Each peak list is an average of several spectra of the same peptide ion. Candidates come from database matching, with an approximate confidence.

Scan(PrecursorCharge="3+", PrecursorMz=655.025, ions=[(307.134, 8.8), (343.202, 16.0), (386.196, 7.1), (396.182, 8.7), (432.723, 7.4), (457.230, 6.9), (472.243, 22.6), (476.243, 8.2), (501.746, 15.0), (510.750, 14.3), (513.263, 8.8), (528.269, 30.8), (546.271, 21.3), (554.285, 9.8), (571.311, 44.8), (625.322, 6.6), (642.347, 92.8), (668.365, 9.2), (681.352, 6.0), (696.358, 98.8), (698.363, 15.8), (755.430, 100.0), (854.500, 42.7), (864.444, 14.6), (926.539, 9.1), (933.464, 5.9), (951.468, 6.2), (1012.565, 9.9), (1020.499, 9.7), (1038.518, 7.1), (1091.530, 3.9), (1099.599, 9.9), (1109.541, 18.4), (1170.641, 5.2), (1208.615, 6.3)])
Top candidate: KQEAAPAPASSAVLAVEAPR
Reliability: 99%
Cleavages seen: 15 of 19
Order not shown by the fragments: K1-E3, A18-R20
Peak annotations: 343.202 y(3); 472.243 y(4); 571.311 y(5); 642.347 y(6); 755.430 y(7); 854.500 y(8); 1012.565 y(10); 1099.599 y(11); 1170.641 y(12); 386.196 b(3); 457.230 b(4); 528.269 b(5); 625.322 b(6); 696.358 b(7); 864.444 b(9); 432.723 b(9) 2+; 951.468 b(10); 476.243 b(10) 2+; 1038.518 b(11); 1109.541 b(12); 1208.615 b(13); 554.285 y(5)-NH3; 933.464 b(10)-H2O; 1020.499 b(11)-H2O; 510.750 b(11)-H2O 2+; 1091.530 b(12)-H2O; 546.271 b(12)-H2O 2+; 668.365 a(7); 513.263 internal-PASSAV

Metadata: Sample species: Zea mays. The peptide ions were fragmented by CID.